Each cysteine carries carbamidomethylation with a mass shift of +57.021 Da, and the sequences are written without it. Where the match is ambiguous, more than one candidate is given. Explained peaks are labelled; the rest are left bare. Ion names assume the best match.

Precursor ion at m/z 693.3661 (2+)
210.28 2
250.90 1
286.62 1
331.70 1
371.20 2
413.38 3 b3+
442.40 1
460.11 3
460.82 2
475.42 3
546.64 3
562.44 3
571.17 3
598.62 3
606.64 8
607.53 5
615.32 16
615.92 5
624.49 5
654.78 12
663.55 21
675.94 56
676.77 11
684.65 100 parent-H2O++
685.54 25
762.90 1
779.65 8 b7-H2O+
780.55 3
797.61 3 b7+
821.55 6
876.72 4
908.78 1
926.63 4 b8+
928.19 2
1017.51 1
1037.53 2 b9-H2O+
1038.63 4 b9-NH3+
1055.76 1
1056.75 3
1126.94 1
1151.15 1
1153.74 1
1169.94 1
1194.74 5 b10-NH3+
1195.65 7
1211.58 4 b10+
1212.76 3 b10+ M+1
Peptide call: QRQLAAEEERR
Posterior probability: 95%
Mods: none
Molecular formula: C55H96N22O20
Error: +0.4 ppm
Share of listed intensity explained: 37%
Cleavages seen: 4 of 10
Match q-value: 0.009
Protein's organism: Homo sapiens
Order not fixed by the main ion series: Q1-Q3, L4-E7, E9-R10

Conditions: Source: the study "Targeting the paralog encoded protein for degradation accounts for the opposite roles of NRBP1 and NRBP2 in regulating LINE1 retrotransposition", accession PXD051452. Species sampled: Homo sapiens. The sample: strain: MCF-7; material: cells; extract: immunoprecipitate, in-gel trypsin digest. Peptides were generated by digestion with trypsin. Expect fragment mass errors of up to 0.5 m/z.